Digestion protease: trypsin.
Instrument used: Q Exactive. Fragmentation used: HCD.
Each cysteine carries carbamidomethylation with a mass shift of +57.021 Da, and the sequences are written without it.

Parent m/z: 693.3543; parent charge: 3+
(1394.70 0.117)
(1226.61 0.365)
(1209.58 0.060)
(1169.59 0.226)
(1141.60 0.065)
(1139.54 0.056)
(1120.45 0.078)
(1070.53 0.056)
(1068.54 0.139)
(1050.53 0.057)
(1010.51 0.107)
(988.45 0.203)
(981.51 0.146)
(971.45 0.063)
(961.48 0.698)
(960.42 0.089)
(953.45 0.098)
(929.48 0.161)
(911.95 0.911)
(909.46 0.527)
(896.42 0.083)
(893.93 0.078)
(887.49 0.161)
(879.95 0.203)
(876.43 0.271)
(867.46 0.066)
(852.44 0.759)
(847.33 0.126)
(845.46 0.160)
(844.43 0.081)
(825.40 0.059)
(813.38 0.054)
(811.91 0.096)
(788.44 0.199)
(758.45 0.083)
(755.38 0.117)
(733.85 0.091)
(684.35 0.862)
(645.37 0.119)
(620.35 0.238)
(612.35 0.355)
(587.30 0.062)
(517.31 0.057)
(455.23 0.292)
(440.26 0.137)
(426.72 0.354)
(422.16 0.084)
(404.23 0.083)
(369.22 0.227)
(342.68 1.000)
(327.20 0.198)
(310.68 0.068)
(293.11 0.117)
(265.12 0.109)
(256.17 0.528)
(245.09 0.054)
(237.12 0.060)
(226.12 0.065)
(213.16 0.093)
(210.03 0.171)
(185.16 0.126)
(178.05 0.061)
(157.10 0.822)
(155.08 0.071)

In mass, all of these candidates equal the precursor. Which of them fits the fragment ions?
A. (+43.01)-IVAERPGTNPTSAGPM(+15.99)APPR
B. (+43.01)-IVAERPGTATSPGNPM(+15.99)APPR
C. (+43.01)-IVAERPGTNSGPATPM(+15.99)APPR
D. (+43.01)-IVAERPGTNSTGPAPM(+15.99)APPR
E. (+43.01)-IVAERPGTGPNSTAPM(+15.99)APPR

Candidate D. Number of matched b and y ions: 17 for A, 16 for B, 19 for C, 26 for D and 17 for E.

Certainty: very likely
Fragment annotation:
m/z 155.08: int. PG
m/z 157.10: b(1)
m/z 226.12: int. GPA
m/z 245.09: int. PM(+15.99)
m/z 256.17: b(2)
m/z 310.68: y(6)-CH4SO²⁺
m/z 327.20: b(3)
m/z 342.68: y(6)²⁺
m/z 369.22: y(3)
m/z 426.72: y(8)²⁺
m/z 440.26: y(4)
m/z 455.23: y(9)²⁺
m/z 587.30: y(5)
m/z 612.35: b(5)
m/z 620.35: y(6)-CH4SO
m/z 684.35: y(6)
m/z 733.85: y(15)²⁺
m/z 755.38: y(7)
m/z 788.44: y(8)-CH4SO
m/z 811.91: y(16)²⁺
m/z 844.43: y(17)-CH4SO²⁺
m/z 845.46: y(9)-CH4SO
m/z 852.44: y(8)
m/z 867.46: b(8)
m/z 876.43: y(17)²⁺
m/z 879.95: y(18)-CH4SO²⁺
m/z 909.46: y(9)
m/z 911.95: y(18)²⁺
m/z 929.48: y(19)-CH4SO²⁺
m/z 961.48: y(19)²⁺
m/z 981.51: b(9)
m/z 1010.51: y(10)
m/z 1050.53: b(10)-H2O
m/z 1068.54: b(10)
m/z 1169.59: b(11)
m/z 1209.58: b(12)-NH3
m/z 1226.61: b(12)
m/z 1394.70: b(14)